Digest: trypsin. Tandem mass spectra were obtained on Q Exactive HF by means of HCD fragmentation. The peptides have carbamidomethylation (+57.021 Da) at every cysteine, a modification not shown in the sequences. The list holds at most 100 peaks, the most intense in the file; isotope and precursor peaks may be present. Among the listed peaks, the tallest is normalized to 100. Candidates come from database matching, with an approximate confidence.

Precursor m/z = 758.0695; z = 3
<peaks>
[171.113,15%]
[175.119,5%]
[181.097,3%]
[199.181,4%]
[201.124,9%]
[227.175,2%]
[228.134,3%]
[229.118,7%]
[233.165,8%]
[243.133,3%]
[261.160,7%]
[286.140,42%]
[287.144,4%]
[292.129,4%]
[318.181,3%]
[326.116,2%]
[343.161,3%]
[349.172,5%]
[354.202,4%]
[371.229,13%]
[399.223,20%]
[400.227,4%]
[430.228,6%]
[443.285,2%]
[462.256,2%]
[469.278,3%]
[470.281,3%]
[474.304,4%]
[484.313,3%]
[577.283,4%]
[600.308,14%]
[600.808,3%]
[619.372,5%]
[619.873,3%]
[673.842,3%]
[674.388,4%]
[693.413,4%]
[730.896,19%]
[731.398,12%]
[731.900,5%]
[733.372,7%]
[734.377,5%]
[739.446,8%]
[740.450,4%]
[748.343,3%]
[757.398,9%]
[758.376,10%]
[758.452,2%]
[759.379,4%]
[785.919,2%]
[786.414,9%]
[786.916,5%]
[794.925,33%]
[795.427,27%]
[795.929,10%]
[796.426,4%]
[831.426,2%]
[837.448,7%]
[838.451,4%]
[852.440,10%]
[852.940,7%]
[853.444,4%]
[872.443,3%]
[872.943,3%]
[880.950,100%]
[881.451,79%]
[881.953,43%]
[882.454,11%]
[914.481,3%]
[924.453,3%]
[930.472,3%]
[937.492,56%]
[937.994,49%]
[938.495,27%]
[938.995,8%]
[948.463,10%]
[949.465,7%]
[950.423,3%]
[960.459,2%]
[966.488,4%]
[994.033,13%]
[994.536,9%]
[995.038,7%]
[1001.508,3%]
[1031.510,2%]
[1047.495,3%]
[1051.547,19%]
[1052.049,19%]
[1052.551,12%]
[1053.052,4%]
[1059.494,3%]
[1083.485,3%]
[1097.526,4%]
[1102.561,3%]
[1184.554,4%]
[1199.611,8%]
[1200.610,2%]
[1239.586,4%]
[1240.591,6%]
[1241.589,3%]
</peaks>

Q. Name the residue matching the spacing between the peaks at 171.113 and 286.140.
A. The gap equals 115.027 and corresponds to aspartate (D), which has a residue mass of 115.027.

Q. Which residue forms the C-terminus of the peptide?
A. R, that is, arginine.

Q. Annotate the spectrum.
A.
175.119: y1
474.304: y4
674.388: y6
837.448: y7
966.488: y8
730.896: y12^2+
794.925: y13^2+
852.440: y14^2+
880.950: y15^2+
937.492: y16^2+
994.033: y17^2+
1051.547: y18^2+
171.113: b2
286.140: b3
399.223: b4
785.919: y13-H2O^2+
786.414: y13-NH3^2+
872.443: y15-NH3^2+
371.229: a4
199.181: int. LI-CO
201.124: int. LD-CO
227.175: int. LI
229.118: int. LD
243.133: int. LE
287.144: b3 iso1
400.227: b4 iso1
731.398: y12^2+ iso1
731.900: y12^2+ iso2
786.916: y13-NH3^2+ iso1
795.427: y13^2+ iso1
795.929: y13^2+ iso2
796.426: y13^2+ iso3
838.451: y7 iso1
852.940: y14^2+ iso1
853.444: y14^2+ iso2
872.943: y15-NH3^2+ iso1
881.451: y15^2+ iso1
881.953: y15^2+ iso2
882.454: y15^2+ iso3
937.994: y16^2+ iso1
938.495: y16^2+ iso2
938.995: y16^2+ iso3
994.536: y17^2+ iso1
995.038: y17^2+ iso2
1052.049: y18^2+ iso1
1052.551: y18^2+ iso2
1053.052: y18^2+ iso3

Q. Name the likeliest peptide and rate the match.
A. GLDLIGDQPQRLEYAELVSR
Certainty: confident
Probably co-isolated: FLVNEVQTVYQSQGVDISDK, 3+, precursor 757.05. Ions: b2 261.160, y3 349.172, y4 462.256, y5 577.283, y7 733.372, y9 948.463, y11 1239.586